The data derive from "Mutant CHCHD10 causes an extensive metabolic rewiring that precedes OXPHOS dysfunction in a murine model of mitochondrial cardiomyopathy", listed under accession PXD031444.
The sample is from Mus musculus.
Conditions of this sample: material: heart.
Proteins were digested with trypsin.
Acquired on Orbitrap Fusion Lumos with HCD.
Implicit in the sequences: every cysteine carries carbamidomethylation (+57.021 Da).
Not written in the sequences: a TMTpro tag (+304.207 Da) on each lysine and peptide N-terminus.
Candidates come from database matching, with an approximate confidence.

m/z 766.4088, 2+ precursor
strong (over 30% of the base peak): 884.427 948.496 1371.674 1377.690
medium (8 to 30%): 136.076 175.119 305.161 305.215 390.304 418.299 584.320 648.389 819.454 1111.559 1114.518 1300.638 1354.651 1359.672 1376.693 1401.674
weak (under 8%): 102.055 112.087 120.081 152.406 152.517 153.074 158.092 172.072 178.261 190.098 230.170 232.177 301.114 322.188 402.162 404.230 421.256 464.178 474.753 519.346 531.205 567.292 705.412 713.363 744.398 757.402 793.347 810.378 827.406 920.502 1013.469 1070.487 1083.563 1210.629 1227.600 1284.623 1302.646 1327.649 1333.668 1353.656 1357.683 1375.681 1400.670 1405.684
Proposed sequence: LTEGNEYVFR (very strong, 99%)
Molecular formula: C63[13C]7H107N15[15N]2O21; Precursor error: +1.8 ppm; Explained intensity: 49%; Bond coverage: 9 of 9; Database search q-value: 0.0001; Protein: Titin (Ttn, A2ASS6); Position in protein: 31685-31694; Organism: Mus musculus
Labelled peaks:
y1: 175.119
y2: 322.188
y3: 421.256
y4: 584.320
y5: 713.363
y6: 827.406
y7: 884.427
y8: 1013.469
y9: 1114.518
b1: 418.299
b2: 519.346
b3: 648.389
b4: 705.412
b5: 819.454
b6: 948.496
b7: 1111.559
b8: 1210.629
y1-NH3: 158.092
y2-NH3: 305.161
y3-NH3: 404.230
y4-NH3: 567.292
y6-NH3: 810.378
a1: 390.304
a6: 920.502
a7: 1083.563
precursor-H2O^2: 757.402
int(GN): 172.072
int(EGN): 301.114
int(TEGN): 402.162
int(GNEY): 464.178
imm(E): 102.055
imm(R-NH3): 112.087
imm(F): 120.081
imm(Y): 136.076
cleaved tag: 305.215